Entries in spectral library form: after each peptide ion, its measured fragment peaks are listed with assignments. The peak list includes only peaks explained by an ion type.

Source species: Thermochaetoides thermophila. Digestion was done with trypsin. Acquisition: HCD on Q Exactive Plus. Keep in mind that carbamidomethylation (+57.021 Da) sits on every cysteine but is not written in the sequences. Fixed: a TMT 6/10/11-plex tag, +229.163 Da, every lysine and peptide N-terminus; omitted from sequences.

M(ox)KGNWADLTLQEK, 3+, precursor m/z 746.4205
230.169;21.7 intact tag
376.274;23.5 y1
453.267;3.7 b4(2+)
505.317;16.7 y2
546.305;4.6 b5(2+)
581.825;4.8 b6(2+)
616.347;6.9 y3-NH3
633.375;29.7 y3
639.338;19.3 b7(2+)
695.879;7.6 b8(2+)
725.089;100.0 p-CH4SO(3+)
737.401;3.9 b9-H2O(2+)
737.902;4.5 b9-H2O(2+) iso1
740.748;4.7 p-NH3(3+)
802.947;4.7 b10(2+)
847.505;19.5 y5
931.024;5.7 y12(2+)
960.589;18.7 y6
1075.612;10.3 y7
1146.660;5.9 y8
ID confidence: confident